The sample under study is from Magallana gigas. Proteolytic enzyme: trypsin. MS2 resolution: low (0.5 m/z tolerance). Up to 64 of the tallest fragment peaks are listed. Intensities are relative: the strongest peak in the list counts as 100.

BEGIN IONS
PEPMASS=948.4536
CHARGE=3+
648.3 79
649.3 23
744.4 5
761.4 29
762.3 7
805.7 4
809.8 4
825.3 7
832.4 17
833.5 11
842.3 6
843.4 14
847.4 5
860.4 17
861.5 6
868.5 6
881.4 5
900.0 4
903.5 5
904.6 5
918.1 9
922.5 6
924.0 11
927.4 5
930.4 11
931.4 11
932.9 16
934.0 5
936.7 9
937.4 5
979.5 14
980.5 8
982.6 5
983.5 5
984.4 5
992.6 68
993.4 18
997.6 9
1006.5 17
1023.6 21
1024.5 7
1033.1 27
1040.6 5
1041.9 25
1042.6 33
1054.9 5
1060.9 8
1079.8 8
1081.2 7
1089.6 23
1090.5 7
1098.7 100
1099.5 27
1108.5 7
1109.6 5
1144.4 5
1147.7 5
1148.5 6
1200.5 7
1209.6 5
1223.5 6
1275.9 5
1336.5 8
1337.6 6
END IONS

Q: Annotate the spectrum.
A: 648.3 y5; 649.3 y5+i; 761.4 y6; 762.3 y6+i; 832.4 y7; 833.5 y7+i; 843.4 b8-NH3; 860.4 b8; 861.5 b8+i; 868.5 b16(2+); 924.0 b17-H2O(2+); 932.9 b17(2+); 979.5 y8; 980.5 y8+i; 992.6 y17(2+); 997.6 b18-H2O(2+); 1006.5 b18(2+); 1033.1 b19-H2O(2+) or y18-H2O(2+); 1041.9 b19(2+) or y18(2+); 1089.6 b20-H2O(2+) or y19-H2O(2+); 1098.7 y19(2+) or b20(2+); 1108.5 y9; 1109.6 y9+i; 1200.5 b11; 1209.6 y10

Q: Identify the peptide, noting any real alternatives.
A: SSEMNVLVPKDDGDFTEFALPEQFK (confidence 99%)

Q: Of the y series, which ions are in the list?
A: y5, y6, y7, y8, y9, y10 and y17.